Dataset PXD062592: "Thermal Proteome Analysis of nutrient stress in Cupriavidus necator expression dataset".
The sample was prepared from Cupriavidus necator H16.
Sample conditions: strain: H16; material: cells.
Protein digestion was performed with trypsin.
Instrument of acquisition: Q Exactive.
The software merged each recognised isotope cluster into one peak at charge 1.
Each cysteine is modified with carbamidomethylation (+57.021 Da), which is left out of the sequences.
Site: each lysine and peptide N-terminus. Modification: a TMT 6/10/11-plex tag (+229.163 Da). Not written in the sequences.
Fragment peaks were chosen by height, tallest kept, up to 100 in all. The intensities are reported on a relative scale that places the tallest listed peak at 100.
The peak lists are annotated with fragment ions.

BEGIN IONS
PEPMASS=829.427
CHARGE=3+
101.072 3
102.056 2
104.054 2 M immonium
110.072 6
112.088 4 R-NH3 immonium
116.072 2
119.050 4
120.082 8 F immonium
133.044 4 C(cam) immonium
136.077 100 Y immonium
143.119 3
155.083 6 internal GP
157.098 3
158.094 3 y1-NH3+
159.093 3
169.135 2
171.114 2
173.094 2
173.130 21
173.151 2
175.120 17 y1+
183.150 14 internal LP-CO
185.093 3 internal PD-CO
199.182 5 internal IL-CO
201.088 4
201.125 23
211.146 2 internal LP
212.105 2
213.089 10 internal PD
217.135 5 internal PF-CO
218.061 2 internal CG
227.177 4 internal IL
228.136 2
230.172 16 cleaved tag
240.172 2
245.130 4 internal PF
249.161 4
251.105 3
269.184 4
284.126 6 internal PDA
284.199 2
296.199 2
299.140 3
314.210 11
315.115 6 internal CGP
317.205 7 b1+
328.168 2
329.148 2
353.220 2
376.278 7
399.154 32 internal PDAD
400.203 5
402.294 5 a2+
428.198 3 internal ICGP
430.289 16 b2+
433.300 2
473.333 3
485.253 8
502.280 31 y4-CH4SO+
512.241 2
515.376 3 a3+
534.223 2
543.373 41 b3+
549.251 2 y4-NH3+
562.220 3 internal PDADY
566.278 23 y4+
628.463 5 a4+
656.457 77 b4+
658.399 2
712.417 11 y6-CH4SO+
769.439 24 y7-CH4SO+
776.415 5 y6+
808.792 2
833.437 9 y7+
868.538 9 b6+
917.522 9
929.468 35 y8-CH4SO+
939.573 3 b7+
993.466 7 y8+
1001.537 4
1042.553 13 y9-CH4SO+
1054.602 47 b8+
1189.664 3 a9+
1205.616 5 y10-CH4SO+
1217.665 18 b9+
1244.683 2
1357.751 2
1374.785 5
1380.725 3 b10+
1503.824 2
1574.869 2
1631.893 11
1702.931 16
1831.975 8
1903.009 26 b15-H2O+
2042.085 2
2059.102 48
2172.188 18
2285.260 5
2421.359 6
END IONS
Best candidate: SILLPDADYYICGPIPFM[Oxidation]R [99%]
Chemical formula: C112[13C]4H177N24[15N]O31S2; Monoisotopic mass: 2485.2588 Da; Share of listed intensity explained: 70%; From protein: Flavohemoprotein (hmp, P39662); Position in protein: 357-375; Measured neutral mass: 2485.259 Da; Stretches of unproven order: P5-D6, P14-I15, P16-M18